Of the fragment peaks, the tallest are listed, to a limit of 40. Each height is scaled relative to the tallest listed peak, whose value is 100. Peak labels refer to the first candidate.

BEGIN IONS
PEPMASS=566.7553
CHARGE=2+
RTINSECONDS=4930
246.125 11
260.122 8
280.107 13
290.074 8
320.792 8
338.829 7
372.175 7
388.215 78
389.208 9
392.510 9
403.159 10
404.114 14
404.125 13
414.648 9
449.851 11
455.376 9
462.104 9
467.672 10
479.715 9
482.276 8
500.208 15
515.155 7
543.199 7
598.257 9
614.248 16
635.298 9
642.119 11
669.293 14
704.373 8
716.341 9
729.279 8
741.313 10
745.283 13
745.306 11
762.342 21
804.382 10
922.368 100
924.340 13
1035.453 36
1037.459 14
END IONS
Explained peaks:
* 922.37 = y8
* 388.22 = y4
* 1035.45 = y9
* 762.34 = y7
* 614.25 = b5
* 500.21 = b4
* 745.31 = b6
* 403.16 = int LC[+57.0215]E
Sequences that fit:
#1 PLC[+57.0215]ENMPSGK (0.99)
Error: -8.1 ppm | Bonds covered: 6 of 9 | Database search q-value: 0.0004 | Measured neutral mass: 1131.496 Da | Peptide ends: one end was not made by the enzyme

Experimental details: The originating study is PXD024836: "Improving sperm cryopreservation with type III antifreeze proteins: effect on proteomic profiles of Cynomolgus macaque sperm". Conditions of this sample: organism: Macaca fascicularis; material: sperm. The protease here was trypsin. Acquired on timsTOF Pro.